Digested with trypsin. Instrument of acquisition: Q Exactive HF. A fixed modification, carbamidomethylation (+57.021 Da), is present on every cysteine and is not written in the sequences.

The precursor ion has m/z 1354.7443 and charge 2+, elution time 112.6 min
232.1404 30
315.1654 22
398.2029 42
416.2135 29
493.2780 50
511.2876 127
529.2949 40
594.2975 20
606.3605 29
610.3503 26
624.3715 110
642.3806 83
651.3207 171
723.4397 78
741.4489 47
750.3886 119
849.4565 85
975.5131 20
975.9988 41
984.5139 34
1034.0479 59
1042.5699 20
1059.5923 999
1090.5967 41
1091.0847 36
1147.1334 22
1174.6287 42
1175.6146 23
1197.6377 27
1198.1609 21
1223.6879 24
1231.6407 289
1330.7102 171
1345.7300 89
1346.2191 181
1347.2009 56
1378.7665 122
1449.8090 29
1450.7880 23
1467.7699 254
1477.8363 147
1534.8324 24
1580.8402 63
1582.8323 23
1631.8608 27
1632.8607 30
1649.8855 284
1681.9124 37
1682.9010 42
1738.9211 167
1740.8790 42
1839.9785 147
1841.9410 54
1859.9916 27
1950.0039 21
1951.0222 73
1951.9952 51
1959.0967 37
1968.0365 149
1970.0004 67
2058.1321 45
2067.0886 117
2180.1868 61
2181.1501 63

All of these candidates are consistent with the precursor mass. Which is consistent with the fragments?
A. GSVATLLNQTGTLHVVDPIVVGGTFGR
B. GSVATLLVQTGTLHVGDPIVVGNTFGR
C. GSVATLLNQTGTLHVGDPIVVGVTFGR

(B)
b and y ions that find a matching peak: 13 for A, 30 for B and 12 for C.

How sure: high
Identified fragments: y_10 at 1059.5923; y_12 at 1231.6407; b_17 at 1649.8855; y_14 at 1467.7699; parent-17^2 at 1346.2191; y_6 at 651.3207; y_13 at 1330.7102; y_17 at 1738.9211; y_19 at 1968.0365; y_18 at 1839.9785; b_15 at 1477.8363; b_6-18 at 511.2876; b_14 at 1378.7665; y_7 at 750.3886; y_20 at 2067.0886; b_7-18 at 624.3715; parent-18^2 at 1345.7300; y_8 at 849.4565; b_7 at 642.3806; b_8-18 at 723.4397; y_15 at 1580.8402; y_21 at 2180.1868; y_20^2 at 1034.0479; b_8 at 741.4489; y_11 at 1174.6287; b_5-18 at 398.2029; y_19-17^2 at 975.9988; y_21^2 at 1090.5967; b_6 at 529.2949; y_16 at 1681.9124; b_20 at 1959.0967; y_19^2 at 984.5139; y_2 at 232.1404; b_17-17 at 1632.8607; b_5 at 416.2135; b_17-18 at 1631.8608; b_13-18 at 1223.6879; y_22^2 at 1147.1334; b_4 at 315.1654; y_19-18 at 1950.0039; y_10-17 at 1042.5699; y_19-18^2 at 975.5131; y_5 at 594.2975